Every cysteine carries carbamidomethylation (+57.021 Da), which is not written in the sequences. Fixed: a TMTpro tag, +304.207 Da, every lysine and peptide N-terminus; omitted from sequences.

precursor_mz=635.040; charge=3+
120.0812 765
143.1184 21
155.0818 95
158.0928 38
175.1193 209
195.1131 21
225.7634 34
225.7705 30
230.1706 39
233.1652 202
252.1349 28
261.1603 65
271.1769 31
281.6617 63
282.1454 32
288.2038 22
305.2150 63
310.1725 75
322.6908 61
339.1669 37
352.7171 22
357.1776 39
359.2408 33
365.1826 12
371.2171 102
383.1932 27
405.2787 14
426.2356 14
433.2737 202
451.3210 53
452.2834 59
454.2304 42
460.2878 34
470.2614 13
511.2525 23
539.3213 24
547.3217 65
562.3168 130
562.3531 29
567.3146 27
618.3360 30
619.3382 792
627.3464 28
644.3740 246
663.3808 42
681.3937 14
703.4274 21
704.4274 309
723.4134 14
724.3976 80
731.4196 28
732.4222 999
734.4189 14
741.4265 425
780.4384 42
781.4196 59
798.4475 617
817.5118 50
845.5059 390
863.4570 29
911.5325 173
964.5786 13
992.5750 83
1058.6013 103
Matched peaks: 175.1193: y1 +R, 288.2038: y2 +I, 359.2408: y3 +A, 460.2878: y4 +T, 547.3217: y5 +S, 644.3740: y6 +P, 322.6908: y6++, 741.4265: y7 +P, 371.2171: y7++, 798.4475: y8 +G, 911.5325: y9 +I, 1058.6013: y10 +F, 433.2737: b1 +Q, 562.3168: b2 +E, 619.3382: b3 +G, 732.4222: b4 +I, 845.5059: b5 +I, 992.5750: b6 +F, 158.0928: y1-NH3, 271.1769: y2-NH3, 627.3464: y6-NH3, 723.4134: y7-H2O, 724.3976: y7-NH3, 780.4384: y8-H2O, 781.4196: y8-NH3, 405.2787: a1, 704.4274: a4, 817.5118: a5, 964.5786: a6, 155.0818: int. GP, 195.1131: int. PP, 233.1652: int. IF-CO, 252.1349: int. GPP, 261.1603: int. IF, 282.1454: int. PPS, 339.1669: int. GPPS, 357.1776: int. PSTA, 383.1932: int. PPST, 454.2304: int. PPSTA, 470.2614: int. PSTAI, 567.3146: int. PPSTAI, 120.0812: imm. F, 305.2150: cleaved tag
Top candidate: QEGIIFIGPPSTAIR
Confidence: 0.99
Explained intensity: 91%
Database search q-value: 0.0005
From protein: Methylcrotonoyl-CoA carboxylase subunit alpha, mitochondrial (Mccc1, Q5I0C3)
Protein's organism: Rattus norvegicus
Observed mass: 1902.098 Da
Order taken from the database: none

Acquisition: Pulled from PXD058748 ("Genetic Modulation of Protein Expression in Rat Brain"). Origin (species): Rattus norvegicus. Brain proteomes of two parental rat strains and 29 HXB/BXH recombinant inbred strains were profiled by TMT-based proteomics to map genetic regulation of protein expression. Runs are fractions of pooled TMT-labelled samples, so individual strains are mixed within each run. Experimental condition: material: whole brain. Digestion of the proteins employed trypsin. Peptides were fragmented with HCD and the spectra were recorded on Orbitrap Fusion.